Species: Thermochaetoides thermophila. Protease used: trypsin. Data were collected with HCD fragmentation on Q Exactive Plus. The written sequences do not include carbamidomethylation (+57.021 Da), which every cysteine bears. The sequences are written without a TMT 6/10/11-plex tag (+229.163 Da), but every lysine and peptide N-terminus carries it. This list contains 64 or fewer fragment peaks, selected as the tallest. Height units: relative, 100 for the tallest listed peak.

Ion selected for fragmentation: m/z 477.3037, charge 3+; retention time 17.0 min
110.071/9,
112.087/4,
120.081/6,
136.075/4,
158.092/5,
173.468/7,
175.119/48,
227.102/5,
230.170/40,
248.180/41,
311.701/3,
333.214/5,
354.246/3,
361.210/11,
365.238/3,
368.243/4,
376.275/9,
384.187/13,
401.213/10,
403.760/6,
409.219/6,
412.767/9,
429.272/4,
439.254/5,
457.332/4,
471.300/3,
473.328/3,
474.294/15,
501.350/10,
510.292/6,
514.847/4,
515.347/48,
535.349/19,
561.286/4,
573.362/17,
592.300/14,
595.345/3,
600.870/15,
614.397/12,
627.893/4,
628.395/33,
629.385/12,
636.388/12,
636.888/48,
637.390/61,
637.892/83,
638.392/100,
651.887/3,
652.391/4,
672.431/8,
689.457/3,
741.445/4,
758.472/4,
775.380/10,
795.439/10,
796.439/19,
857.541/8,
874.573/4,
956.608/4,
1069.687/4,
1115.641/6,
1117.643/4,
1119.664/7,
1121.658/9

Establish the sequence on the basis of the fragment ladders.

The neutral mass calculated from the precursor m/z 477.3037 and charge 3+ is 1428.889 Da.

y series, C-terminal end first, starting from the mass of water plus a proton (19.018):
y1 175.119: +156.101 = R
y3 401.213: +226.094 = possibly E + P (order not shown)
y4 758.472: +357.259 = K(+229.16)
y5 857.541: +99.069 = V
y6 956.608: +99.067 = V
y7 1069.687: +113.079 = L/I
Subtracting the last y ion from MH+: 360.21 = M with the terminal +229.16

b ions read from the N-terminal end; the starting point is a proton (1.007):
b1 361.210: +360.203 = M with the terminal +229.16
b2 474.294: +113.084 = L/I
b3 573.362: +99.068 = V
b4 672.431: +99.069 = V

These steps get as far as MLVVK<gap 226.094>R, leaving the gaps open. L = Leu or Ile.

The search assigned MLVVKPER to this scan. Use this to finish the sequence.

PE accounts for the 226.094 gap (calc. 226.095).
The whole peptide comes to 1428.889 Da, against 1428.889 measured.

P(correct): 99%
What each peak is:
175.119,y1
401.213,y3
758.472,y4
857.541,y5
429.272,y5 2+
956.608,y6
1069.687,y7
535.349,y7 2+
361.210,b1
474.294,b2
573.362,b3
672.431,b4
515.347,b5 2+
628.395,b7 2+
158.092,y1-NH3
384.187,y3-NH3
741.445,y4-NH3
333.214,a1
471.300,parent-H2O 3+
112.087,imm(R-NH3)
230.170,intact tag